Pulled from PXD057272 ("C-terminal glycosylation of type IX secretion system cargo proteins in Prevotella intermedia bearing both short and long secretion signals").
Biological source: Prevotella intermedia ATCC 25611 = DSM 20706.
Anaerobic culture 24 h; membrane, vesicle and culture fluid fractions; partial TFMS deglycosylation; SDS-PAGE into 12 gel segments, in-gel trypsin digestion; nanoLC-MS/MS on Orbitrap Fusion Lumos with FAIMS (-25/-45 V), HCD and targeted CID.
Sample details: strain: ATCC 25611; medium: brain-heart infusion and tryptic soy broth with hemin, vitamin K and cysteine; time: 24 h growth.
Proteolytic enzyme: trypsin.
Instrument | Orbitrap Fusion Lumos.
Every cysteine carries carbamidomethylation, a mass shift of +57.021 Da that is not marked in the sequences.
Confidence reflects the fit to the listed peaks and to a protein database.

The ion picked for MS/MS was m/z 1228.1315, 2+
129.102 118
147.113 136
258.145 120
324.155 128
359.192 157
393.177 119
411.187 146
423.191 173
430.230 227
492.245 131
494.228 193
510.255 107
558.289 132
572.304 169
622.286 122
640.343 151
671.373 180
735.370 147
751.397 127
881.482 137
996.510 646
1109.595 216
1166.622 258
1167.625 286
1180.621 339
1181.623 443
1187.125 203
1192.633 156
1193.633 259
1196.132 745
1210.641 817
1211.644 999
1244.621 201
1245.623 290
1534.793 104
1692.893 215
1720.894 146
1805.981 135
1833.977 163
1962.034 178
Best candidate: not identified